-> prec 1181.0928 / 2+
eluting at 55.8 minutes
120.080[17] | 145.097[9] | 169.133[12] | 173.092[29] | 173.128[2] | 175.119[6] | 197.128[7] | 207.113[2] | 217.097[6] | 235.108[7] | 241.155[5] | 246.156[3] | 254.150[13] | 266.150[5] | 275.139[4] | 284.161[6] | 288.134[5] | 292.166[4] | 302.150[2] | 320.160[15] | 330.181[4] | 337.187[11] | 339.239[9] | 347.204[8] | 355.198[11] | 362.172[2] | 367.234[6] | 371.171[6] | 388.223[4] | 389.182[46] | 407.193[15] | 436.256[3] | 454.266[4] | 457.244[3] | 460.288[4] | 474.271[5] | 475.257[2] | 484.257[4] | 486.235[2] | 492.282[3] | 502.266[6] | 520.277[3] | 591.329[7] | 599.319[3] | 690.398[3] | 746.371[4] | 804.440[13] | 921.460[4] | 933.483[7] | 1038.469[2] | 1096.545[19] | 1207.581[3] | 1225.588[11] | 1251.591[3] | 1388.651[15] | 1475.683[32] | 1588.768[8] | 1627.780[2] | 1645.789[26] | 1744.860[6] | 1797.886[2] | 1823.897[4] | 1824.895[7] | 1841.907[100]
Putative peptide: TAFSIPVGISYEYENVMLTAR
Probability correct: 99%
Alternative assignments: nothing close
Mods: none | Theoretical neutral mass: 2360.1722 Da | Matched intensity: 83% | Bonds covered: 19 of 20 | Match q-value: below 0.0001 | Species: Prevotella intermedia | Order taken from the database: T1-A2
Assignments: 175.12 y_1+; 246.16 y_2+; 347.20 y_3+; 460.29 y_4+; 591.33 y_5+; 690.40 y_6+; 804.44 y_7+; 933.48 y_8+; 1096.55 y_9+; 1225.59 y_10+; 1388.65 y_11+; 1475.68 y_12+; 1588.77 y_13+; 1645.79 y_14+; 1744.86 y_15+; 1841.91 y_16+; 921.46 y_16++; 173.09 b_2+; 320.16 b_3+; 407.19 b_4+; 520.28 b_5+; 330.18 y_3-NH3+; 1207.58 y_10-H2O+; 1627.78 y_14-H2O+; 1823.90 y_16-H2O+; 1824.90 y_16-NH3+; 302.15 b_3-H2O+; 389.18 b_4-H2O+; 502.27 b_5-H2O+; 599.32 b_6-H2O+; 145.10 a_2+; 292.17 a_3+; 492.28 a_5+; 169.13 internal-PV-CO; 197.13 internal-PV; 207.11 internal-FS-CO; 217.10 internal-FS-H2O; 235.11 internal-FS; 254.15 internal-PVG; 367.23 internal-IPVG; 454.27 internal-PVGIS; 120.08 Imm-F

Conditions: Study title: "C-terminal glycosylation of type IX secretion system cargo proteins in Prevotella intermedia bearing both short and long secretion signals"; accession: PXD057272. The sample was taken from Prevotella intermedia ATCC 25611 = DSM 20706. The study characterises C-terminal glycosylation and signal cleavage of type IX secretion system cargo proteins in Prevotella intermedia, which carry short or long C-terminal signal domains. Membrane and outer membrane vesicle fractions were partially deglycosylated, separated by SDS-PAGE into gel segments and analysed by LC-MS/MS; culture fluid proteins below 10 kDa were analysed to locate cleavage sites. Conditions of this sample: strain: ATCC 25611; medium: brain-heart infusion and tryptic soy broth with hemin, vitamin K and cysteine; time: 24 h growth. Proteins were cut into peptides with trypsin. Recorded on Orbitrap Fusion Lumos.